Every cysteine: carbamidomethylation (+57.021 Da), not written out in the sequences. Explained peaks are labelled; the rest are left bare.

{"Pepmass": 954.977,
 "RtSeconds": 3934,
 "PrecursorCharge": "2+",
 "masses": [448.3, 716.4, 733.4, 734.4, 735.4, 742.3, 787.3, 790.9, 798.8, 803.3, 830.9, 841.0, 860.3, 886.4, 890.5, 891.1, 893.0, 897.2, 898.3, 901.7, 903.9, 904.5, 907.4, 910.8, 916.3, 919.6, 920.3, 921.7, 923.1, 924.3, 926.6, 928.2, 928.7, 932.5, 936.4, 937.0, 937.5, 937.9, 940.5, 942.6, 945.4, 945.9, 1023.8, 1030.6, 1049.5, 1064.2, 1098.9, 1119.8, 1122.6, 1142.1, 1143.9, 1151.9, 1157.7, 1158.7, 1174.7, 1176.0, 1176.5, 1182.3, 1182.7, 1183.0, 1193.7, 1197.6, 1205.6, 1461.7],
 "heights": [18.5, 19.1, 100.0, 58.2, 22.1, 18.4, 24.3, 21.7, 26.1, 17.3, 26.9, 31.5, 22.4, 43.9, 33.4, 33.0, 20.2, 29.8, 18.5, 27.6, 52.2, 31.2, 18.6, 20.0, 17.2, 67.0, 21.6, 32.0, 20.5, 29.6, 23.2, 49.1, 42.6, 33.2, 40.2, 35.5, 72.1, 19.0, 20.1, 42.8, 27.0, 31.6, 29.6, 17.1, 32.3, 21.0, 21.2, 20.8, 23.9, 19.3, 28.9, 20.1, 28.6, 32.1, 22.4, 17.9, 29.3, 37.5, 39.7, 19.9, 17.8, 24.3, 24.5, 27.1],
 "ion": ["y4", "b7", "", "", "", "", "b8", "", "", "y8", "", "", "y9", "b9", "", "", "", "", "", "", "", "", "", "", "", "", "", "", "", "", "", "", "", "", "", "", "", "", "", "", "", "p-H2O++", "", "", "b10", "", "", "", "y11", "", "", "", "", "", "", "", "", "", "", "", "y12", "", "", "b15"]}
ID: [+42.0106]-MEGTGVVAVYGNGAITEAK (confidence 0.90)
Modifications: acetylation on the N-terminus; Formula: C82H133N21O29S; Backbone bonds with an ion: 6 of 18; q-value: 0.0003; Organism: Arabidopsis thaliana; Observed mass: 1907.939 Da; Order taken from the database: M1-V7, N12-I15, T16-K19

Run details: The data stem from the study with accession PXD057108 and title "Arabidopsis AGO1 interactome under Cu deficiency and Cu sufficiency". organism=Arabidopsis thaliana. The sample: strain: Col-0; material: seedlings; time: 12 days growth; extract: Strep-Tactin affinity purification of TST-AGO1 complexes. Digestion: trypsin. Fragmentation: CID; instrument: Orbitrap Fusion. Fragment tolerance: 0.5 m/z.